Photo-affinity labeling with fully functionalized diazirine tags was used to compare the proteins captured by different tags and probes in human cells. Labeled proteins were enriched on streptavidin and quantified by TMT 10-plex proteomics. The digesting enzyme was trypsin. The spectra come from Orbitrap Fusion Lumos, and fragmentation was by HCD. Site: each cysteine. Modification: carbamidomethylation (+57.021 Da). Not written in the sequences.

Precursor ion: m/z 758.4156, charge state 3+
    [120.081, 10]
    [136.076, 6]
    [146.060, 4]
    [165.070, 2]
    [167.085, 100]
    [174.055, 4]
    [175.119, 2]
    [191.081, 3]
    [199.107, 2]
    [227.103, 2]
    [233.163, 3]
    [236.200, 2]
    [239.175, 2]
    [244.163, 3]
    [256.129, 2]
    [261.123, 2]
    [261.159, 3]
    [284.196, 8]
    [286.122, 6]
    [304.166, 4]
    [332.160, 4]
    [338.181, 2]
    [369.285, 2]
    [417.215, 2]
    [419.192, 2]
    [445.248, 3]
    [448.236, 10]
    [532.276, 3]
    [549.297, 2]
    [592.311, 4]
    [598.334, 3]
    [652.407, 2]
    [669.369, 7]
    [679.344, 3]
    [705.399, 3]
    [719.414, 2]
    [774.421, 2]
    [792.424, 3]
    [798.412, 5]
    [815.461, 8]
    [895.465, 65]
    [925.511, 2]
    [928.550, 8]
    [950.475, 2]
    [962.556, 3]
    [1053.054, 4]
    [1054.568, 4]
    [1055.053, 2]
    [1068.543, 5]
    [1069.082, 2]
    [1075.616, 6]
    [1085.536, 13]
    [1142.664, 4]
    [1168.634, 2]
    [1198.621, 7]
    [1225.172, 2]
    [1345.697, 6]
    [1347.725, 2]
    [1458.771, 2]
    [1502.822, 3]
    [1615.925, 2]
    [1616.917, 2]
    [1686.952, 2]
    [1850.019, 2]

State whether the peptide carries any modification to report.
Yes. Reportable: oxidation to kynurenine on W12.

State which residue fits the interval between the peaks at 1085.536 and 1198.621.
The interval measures 113.085 and matches leucine or isoleucine (L/I), residue mass 113.084.

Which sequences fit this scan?
* LGLISPAYLFLW[+3.9949]PEAFLYR (prob. 0.90)

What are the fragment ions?
895.47 [y7], 1085.54 [y8], 120.08 [immonium F], 448.24 [y7^2], 284.20 [b3], 815.46 [b8], 928.55 [b9], 669.37 [y5], 1198.62 [y9], 136.08 [immonium Y], 1075.62 [b10], 1345.70 [y10], 798.41 [y6], 592.31 [int. PAYLF], 332.16 [int. PAY], 304.17 [int. LW[+3.9949]], 261.16 [int. LF], 233.16 [int. LF-CO], 705.40 [int. PAYLFL], 598.33 [y4], 175.12 [y1], 338.18 [y2], 1458.77 [y11], 227.10 [int. PE], 256.13 [int. SPA], 652.41 [b7], 419.19 [int. SPAY], 199.11 [int. PE-CO]